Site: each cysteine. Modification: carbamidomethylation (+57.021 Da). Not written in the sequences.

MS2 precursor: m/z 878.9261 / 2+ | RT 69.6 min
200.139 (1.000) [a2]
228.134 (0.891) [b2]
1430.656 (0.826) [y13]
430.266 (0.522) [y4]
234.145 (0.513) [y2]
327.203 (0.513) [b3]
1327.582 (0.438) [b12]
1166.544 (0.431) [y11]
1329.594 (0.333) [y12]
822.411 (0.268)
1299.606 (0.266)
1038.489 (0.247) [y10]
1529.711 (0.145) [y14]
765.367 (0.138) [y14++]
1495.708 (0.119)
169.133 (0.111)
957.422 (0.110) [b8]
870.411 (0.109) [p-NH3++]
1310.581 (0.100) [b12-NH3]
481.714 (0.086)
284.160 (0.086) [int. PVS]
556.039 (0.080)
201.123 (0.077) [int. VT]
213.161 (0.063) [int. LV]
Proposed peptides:
1) NLVTYQTDANGQPVSK + a sodium ion in place of a proton (+21.982 Da) (site open) | 90%
Source protein: Succinate--CoA ligase [ADP-forming] subunit beta (sucC, P53593)
Location: 80-95
Taxon: Pseudomonas aeruginosa
Precursor neutral mass: 1755.838 Da

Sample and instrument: The sample was prepared from Pseudomonas aeruginosa PAO1. Proteomic study of how zinc availability affects Pseudomonas aeruginosa, comparing cultures grown in M9 minimal medium with or without 14.2 µM added Zn2+. Strain MPAO1 and a cntM knockout unable to make the zinc-complexing metabolite pseudopaline were used, with biological triplicates analysed by both DDA and DIA. Experimental condition: material: cells; medium: M9 minimal medium; time: 16 h (mid-log phase). The protease here was trypsin. Spectra from Q Exactive.